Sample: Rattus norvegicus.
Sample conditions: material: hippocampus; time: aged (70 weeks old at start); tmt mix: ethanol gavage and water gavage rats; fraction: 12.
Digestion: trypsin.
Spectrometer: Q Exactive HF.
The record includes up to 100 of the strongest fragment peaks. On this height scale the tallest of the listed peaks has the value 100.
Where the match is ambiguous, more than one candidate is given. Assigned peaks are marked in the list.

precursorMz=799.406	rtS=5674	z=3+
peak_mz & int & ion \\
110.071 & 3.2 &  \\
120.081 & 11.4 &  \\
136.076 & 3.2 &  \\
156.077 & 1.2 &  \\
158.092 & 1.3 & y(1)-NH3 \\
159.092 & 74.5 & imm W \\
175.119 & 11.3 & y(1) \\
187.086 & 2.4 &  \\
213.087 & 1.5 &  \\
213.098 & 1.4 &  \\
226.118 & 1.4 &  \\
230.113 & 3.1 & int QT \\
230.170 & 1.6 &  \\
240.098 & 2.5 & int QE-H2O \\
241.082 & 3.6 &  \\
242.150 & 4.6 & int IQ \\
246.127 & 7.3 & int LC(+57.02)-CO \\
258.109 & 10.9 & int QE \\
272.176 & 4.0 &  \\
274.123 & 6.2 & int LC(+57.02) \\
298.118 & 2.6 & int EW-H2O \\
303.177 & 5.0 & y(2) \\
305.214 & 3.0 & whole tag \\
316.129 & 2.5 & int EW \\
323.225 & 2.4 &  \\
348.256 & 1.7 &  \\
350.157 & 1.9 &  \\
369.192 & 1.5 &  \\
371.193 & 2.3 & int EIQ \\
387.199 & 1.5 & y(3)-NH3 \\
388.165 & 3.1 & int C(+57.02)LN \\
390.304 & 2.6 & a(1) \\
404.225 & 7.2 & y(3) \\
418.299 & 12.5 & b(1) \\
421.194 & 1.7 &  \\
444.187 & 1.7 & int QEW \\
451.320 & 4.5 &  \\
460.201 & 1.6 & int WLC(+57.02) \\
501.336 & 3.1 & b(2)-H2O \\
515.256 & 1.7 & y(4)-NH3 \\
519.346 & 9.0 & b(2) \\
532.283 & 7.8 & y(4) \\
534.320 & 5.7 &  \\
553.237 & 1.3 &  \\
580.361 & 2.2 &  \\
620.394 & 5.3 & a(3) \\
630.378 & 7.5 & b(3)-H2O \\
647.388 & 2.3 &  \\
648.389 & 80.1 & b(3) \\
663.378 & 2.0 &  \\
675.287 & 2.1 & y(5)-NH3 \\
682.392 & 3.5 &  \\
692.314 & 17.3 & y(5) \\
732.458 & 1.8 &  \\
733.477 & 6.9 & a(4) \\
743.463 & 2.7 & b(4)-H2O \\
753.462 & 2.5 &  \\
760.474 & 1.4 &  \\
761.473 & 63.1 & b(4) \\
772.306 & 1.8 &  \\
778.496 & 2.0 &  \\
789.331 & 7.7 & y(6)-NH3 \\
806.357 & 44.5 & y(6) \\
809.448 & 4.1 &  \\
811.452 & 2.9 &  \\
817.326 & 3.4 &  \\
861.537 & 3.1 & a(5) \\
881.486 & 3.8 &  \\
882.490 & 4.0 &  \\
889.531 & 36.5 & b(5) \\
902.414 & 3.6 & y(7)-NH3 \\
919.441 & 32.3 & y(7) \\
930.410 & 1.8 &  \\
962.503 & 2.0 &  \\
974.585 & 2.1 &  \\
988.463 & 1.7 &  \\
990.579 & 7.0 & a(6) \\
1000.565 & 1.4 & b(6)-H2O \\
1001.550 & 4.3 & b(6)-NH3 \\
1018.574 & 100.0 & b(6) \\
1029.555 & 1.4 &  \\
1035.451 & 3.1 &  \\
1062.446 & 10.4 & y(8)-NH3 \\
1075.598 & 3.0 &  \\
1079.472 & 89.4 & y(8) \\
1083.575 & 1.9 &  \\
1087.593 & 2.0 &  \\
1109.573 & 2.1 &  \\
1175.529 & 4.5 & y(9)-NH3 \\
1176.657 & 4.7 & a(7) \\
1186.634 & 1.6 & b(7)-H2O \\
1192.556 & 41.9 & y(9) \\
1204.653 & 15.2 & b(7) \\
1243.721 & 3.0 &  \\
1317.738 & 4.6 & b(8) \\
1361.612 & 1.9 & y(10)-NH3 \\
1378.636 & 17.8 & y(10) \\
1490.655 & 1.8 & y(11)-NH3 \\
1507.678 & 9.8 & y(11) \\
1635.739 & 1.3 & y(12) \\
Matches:
#1 (+304.21)-LTEIQEWLC(+57.02)LNC(+57.02)QTQR | confident
Elemental formula: C96[13C]7H167N27[15N]2O32S2
Calculated mass: 2395.1949 Da
Intensity explained: 87%
Cleavages seen: 15 of 15
From protein: Protein piccolo (Pclo, Q9JKS6)
Protein positions: 1049-1064
Neutral mass: 2395.196 Da
Cleavage: one end was not made by the enzyme
Order taken from the database: none